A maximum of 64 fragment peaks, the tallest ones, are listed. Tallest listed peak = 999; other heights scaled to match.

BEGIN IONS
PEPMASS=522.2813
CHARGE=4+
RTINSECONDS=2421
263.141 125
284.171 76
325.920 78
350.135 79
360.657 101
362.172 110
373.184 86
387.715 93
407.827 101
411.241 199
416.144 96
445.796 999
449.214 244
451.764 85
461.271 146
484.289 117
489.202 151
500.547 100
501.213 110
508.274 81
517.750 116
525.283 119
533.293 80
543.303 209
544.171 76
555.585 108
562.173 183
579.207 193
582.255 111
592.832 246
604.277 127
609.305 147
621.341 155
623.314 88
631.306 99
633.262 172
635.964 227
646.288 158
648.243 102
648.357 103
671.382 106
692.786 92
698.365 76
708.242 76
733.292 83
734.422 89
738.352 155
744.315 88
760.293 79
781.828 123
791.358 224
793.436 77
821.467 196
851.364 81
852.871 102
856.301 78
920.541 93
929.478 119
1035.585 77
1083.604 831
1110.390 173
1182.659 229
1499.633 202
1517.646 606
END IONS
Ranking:
1. LVYADNDIVYVSIHSLHK (firm, 99%)
Formula: C96H148N24O28
Calculated mass: 2085.0895 Da
Precursor error: +3.2 ppm
Share of listed intensity explained: 25%
Bonds covered: 9 of 17
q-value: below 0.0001
Taxon: Flavobacterium johnsoniae
Residues whose order the peaks leave open: L1-D7, S15-L16, H17-K18
Identified fragments:
  284.171 y2
  484.289 y4
  621.341 y5
  734.422 y6
  821.467 y7
  411.241 y7²⁺
  920.541 y8
  1083.604 y9
  1182.659 y10
  791.358 b7
  451.764 y8-H2O²⁺
  533.293 y9-H2O²⁺
  350.135 internal YAD
  416.144 internal ADND

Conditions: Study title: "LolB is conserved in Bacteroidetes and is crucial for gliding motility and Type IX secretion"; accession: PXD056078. Derived from Flavobacterium johnsoniae. Digestion protease: trypsin. Recorded on timsTOF Pro.